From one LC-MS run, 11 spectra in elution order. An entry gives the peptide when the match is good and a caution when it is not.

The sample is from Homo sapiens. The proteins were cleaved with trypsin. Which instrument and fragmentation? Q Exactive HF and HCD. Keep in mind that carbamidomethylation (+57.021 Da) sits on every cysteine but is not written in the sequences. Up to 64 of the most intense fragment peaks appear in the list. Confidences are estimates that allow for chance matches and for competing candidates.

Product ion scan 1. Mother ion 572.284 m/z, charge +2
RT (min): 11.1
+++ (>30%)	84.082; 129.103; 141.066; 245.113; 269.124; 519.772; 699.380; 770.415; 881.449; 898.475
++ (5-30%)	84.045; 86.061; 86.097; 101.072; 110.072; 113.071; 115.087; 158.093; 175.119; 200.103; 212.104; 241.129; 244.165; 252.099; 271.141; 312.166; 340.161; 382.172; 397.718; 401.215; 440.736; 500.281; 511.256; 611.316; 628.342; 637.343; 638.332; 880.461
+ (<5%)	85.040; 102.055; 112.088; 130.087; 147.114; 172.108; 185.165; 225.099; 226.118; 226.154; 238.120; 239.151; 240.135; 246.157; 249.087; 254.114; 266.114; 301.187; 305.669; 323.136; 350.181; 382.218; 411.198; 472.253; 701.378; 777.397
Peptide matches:
1. KEEEQVPER (fair)
Ion assignments: imm K-NH3 (84.082) | imm Q (101.072) | y1-NH3 (158.093) | y5 (628.342) | imm E-H2O (84.045) | y3 (401.215) | y1 (175.119) | y4 (500.281) | y5-NH3 (611.316) | imm E (102.055) | y5-H2O²⁺ (305.669) | b2-H2O (240.135) | imm R-NH3 (112.088)

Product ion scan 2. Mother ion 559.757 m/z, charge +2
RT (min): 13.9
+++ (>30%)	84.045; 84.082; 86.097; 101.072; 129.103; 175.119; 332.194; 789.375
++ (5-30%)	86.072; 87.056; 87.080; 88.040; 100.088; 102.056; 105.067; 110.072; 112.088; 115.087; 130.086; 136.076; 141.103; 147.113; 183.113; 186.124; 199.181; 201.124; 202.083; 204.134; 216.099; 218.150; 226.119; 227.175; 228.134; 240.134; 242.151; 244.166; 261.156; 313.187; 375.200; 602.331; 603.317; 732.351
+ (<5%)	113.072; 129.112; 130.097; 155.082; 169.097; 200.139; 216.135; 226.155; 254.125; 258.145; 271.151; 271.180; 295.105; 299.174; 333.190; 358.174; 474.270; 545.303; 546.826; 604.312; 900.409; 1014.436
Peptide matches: unknown

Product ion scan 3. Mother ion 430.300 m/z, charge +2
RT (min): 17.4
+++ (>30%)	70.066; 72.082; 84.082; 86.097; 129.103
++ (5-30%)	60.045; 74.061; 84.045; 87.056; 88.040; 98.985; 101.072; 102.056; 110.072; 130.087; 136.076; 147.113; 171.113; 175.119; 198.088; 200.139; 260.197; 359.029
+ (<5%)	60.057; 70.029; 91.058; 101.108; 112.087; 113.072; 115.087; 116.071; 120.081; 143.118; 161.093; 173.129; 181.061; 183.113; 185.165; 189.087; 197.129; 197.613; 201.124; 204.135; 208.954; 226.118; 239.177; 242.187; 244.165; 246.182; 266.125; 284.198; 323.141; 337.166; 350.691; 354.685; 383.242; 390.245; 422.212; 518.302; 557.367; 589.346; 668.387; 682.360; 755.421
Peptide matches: no reliable match

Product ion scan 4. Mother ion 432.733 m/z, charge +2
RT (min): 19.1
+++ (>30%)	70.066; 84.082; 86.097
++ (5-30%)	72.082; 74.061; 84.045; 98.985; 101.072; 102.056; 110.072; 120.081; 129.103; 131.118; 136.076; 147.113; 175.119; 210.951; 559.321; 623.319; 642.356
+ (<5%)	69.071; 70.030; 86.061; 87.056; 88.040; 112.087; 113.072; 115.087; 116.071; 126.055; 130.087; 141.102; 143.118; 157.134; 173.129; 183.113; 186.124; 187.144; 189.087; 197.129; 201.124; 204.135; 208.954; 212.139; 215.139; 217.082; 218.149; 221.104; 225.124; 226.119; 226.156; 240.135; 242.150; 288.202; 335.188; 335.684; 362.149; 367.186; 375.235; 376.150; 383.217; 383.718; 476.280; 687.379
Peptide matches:
1. KEMTSLR (tentative)
Ion assignments: imm L/I (86.097) | imm K-NH3 (84.082) | imm E-H2O (84.045) | y1 (175.119) | imm T (74.061) | imm E (102.056) | y4 (476.280) | b2-H2O (240.135) | imm R-NH3 (112.087) | y3 (375.235) | y2 (288.202)

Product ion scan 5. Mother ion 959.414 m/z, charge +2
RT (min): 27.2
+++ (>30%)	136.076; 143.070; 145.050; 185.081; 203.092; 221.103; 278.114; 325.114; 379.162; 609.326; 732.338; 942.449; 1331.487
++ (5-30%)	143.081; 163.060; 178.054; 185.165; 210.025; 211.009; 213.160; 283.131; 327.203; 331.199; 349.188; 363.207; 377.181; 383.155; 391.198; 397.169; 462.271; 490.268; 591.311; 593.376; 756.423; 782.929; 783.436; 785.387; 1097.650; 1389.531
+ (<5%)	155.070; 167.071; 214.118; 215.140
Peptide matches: not identified

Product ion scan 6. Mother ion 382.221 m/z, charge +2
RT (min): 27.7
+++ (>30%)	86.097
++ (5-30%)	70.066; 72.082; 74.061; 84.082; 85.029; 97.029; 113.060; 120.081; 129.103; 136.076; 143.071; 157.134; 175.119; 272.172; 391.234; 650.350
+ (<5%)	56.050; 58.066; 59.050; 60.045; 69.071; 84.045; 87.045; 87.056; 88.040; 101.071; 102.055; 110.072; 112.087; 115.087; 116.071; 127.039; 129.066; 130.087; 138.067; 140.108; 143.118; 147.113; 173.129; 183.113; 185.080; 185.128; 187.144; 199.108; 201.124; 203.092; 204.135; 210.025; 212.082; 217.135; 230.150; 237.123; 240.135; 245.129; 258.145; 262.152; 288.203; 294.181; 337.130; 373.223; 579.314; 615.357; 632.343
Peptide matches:
1. LASTPFK (tentative)
Ion assignments: imm L/I (86.097) | imm P (70.066) | imm K-NH3 (84.082) | y3 (391.234) | imm F (120.081) | y1-H2O (129.103) | a2 (157.134) | imm T (74.061) | y6 (650.350) | internal PF-CO (217.135) | internal PF (245.129) | b2 (185.128) | y5 (579.314) | imm S (60.045) | y2 (294.181) | y1 (147.113) | y1-NH3 (130.087) | y6-H2O (632.343) | y3-H2O (373.223) | internal TP (199.108)

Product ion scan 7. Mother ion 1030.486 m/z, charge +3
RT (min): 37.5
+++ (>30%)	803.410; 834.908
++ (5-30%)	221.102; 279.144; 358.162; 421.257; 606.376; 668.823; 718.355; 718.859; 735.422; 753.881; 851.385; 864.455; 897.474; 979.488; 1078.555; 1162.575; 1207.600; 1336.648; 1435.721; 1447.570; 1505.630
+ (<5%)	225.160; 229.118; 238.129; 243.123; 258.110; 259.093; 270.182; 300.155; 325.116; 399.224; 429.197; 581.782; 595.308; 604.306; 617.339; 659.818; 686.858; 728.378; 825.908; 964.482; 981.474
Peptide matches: not identified

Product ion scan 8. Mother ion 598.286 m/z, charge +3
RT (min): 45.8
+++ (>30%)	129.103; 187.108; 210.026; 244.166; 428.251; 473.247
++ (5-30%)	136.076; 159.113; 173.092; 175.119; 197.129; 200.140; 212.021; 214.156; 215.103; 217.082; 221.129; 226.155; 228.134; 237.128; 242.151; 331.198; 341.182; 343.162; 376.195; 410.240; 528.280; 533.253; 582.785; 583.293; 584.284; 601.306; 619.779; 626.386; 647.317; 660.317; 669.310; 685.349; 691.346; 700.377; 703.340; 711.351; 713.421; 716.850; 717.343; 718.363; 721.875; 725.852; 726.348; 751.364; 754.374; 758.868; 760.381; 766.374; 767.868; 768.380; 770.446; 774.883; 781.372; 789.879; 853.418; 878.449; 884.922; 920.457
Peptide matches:
1. SSWLSTEGGRDSAQSPK (fair)
Ion assignments: y2 (244.166) | y9²⁺ (473.247) | y1-H2O (129.103) | y13²⁺ (660.317) | y16²⁺ (853.418) | y14²⁺ (716.850) | y2-H2O (226.155) | y3 (331.198) | y4-H2O²⁺ (221.129)

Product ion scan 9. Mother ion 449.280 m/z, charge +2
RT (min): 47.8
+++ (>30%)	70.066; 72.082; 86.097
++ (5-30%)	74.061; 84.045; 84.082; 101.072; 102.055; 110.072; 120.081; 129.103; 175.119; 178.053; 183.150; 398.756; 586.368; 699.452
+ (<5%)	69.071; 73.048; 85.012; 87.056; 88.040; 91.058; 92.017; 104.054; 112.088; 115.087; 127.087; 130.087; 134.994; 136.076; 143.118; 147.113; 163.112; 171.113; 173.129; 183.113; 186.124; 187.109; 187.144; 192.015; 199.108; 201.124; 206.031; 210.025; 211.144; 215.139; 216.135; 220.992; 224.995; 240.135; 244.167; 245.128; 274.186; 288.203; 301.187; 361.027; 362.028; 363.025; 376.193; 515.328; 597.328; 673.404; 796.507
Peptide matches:
1. TPLSRPVK (tentative)
Ion assignments: imm L/I (86.097) | imm P (70.066) | imm V (72.082) | imm K-NH3 (84.082) | y1-H2O (129.103) | y5 (586.368) | a1 (74.061) | y6 (699.452) | y7²⁺ (398.756) | internal PL-CO (183.150) | a2 (171.113) | b2 (199.108) | internal LS-CO (173.129) | internal LS (201.124) | internal PL (211.144) | y1-NH3 (130.087) | y1 (147.113) | imm R-NH3 (112.088) | y7 (796.507) | internal LS-H2O (183.113)

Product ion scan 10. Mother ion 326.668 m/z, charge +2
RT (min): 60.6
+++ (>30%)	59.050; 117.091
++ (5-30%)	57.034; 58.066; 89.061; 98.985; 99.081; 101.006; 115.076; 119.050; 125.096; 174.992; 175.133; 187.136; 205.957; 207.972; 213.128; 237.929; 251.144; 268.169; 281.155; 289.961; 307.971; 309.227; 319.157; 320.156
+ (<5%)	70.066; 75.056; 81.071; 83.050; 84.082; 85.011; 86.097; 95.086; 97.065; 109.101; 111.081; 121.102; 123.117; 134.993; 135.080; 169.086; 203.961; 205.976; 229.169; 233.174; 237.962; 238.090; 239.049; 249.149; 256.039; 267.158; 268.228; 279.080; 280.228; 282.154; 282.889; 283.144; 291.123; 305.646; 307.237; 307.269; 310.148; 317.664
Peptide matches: unassigned

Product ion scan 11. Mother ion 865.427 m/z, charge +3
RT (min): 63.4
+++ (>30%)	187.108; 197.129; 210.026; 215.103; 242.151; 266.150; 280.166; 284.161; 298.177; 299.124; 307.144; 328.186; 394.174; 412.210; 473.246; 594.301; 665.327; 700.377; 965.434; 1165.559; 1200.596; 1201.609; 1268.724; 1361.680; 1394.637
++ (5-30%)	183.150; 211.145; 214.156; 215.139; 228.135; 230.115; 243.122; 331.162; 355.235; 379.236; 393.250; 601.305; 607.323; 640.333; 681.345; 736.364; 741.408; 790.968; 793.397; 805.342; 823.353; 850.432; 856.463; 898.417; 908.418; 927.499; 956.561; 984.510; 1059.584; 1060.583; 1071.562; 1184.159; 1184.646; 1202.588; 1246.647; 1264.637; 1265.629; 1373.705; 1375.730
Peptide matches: none found